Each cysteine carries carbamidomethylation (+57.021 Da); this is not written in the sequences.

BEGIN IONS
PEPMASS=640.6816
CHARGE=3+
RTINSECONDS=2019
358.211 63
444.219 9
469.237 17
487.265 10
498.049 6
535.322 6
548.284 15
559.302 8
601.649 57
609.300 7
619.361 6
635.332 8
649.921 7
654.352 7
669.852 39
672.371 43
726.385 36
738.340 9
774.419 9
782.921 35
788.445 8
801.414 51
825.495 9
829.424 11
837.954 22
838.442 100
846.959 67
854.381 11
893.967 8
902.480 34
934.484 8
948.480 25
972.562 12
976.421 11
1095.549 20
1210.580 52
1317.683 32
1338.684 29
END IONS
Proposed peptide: VQQLLKDFFEGKEPNK
Probability correct: 99%
Next best: none close
PTMs: none; Molecular formula: C88H138N22O26; Theoretical neutral mass: 1919.0153 Da; Intensity explained: 75%; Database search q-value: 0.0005; Neutral mass: 1919.023 Da
Assignments: y3 at 358.211; y4-H2O at 469.237; y9²⁺ at 548.284; y6-H2O at 654.352; y11²⁺ at 669.852; y6 at 672.371; y12²⁺ at 726.385; y13-NH3²⁺ at 774.419; y13²⁺ at 782.921; y7 at 801.414; b7 at 825.495; y14-H2O²⁺ at 837.954; y14-NH3²⁺ at 838.442; y14²⁺ at 846.959; y15-NH3²⁺ at 902.480; y8 at 948.480; b8 at 972.562; y9 at 1095.549; y10 at 1210.580; y11 at 1338.684

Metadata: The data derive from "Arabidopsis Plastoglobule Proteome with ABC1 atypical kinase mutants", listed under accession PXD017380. Sample source (organism): Arabidopsis thaliana. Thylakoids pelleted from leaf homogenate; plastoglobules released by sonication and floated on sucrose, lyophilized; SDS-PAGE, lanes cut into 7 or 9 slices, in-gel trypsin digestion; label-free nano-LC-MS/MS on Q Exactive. Conditions of this sample: strain: Col-0; time: 2.5 weeks growth; medium: soil, 16 hour photoperiod. Digested with trypsin. The mass spectrometer was Q Exactive.